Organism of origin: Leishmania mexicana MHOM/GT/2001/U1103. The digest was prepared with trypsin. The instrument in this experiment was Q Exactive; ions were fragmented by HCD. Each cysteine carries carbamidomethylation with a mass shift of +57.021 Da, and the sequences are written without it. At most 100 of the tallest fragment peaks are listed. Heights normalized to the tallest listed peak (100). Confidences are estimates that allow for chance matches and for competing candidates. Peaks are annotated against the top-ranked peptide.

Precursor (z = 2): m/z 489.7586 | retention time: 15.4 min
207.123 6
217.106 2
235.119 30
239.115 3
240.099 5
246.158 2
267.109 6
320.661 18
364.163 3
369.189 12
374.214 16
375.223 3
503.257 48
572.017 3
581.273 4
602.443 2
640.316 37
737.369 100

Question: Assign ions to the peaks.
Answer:
y2: 246.16
y3: 374.21
y4: 503.26
y5: 640.32
y5++: 320.66
y6: 737.37
y6++: 369.19
int PH-CO: 207.12
int PH: 235.12
int HE-CO: 239.12
int HE: 267.11
int PHE: 364.16

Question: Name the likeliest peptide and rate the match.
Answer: {"GALPHEQAR": 0.99}

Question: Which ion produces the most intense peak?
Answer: m/z 737.369 = y6; the last 6 residues (PHEQAR), charge 1+.

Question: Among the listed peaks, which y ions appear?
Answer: y2, y3, y4, y5 and y6.

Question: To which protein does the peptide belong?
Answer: Cytoplasmic dynein 2 heavy chain 1 (LMXM_27_1750, E9AZ75), residues 1505 to 1513.